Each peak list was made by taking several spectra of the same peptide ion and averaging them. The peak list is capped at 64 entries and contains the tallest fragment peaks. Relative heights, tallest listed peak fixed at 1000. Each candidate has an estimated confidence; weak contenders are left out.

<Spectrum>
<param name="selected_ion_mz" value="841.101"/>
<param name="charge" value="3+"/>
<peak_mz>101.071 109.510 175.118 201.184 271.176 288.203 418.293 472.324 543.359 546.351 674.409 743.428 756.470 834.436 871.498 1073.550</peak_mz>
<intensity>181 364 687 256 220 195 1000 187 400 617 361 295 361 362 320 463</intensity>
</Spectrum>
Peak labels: y1 = 175.118, y2 = 288.203, y4 = 472.324, y5 = 543.359, y7 = 756.470, y8 = 871.498, y10 = 1073.550, b1 = 418.293, b2 = 546.351, b3 = 674.409, b4 = 834.436, y2-NH3 = 271.176, imm. Q = 101.071
Peptide call: (+304.21)-LQQC(+57.02)VTDGELSDDNVAALLR (near certain, 99%)
Chemical formula: C98[13C]7H177N30[15N]O38S
Intensity explained: 85%
Backbone bonds with an ion: 11 of 19
From protein: Protein TIC110, chloroplastic (TIC110, Q8LPR9)
Position in protein: 523-542
Taxon: Arabidopsis thaliana

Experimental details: Biological source: Arabidopsis thaliana. MS/MS fragmentation: HCD.